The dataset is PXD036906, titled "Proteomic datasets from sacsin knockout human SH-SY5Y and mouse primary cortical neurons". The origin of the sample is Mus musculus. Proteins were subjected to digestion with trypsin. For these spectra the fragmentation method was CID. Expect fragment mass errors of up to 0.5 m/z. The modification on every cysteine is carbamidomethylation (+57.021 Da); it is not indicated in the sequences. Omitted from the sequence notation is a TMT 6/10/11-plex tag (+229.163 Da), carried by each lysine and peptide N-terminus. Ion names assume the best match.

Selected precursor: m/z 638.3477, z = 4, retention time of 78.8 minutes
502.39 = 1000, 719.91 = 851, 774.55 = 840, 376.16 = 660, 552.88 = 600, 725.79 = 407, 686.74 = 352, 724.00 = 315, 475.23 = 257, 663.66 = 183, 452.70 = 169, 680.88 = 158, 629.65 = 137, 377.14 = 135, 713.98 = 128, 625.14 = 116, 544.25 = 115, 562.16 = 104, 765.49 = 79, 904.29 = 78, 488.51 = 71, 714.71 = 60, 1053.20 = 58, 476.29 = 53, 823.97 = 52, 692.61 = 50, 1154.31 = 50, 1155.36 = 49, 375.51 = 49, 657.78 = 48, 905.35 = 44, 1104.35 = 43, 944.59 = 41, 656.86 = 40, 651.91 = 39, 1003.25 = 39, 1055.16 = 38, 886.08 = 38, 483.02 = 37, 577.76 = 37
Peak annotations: 376.16 y1, 475.23 y2, 562.16 y3, 724.00 y11 2+, 774.55 y12 2+, 823.97 y13 2+, 904.29 b6, 452.70 b6 2+, 502.39 b7 2+, 1104.35 b8, 552.88 b8 2+, 657.78 b10 2+, 944.59 b15 2+, 544.25 y3-H2O, 377.14 y1 iso1, 476.29 y2 iso1, 905.35 b6 iso1
What it could be:
1) VAEFNNVTPLSEEEVTSVK, good
Chemical formula: C107[13C]8H186N24[15N]2O38 | Theoretical neutral mass: 2549.3630 Da | Intensity explained: 60% | Cleavages seen: 8 of 18 | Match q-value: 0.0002 | Source protein: Microtubule-associated protein 4 (Map4, P27546) | Residues: 496-514 | Species: Mus musculus | Stretches of unproven order: V1-N6, P9-L10, S11-V15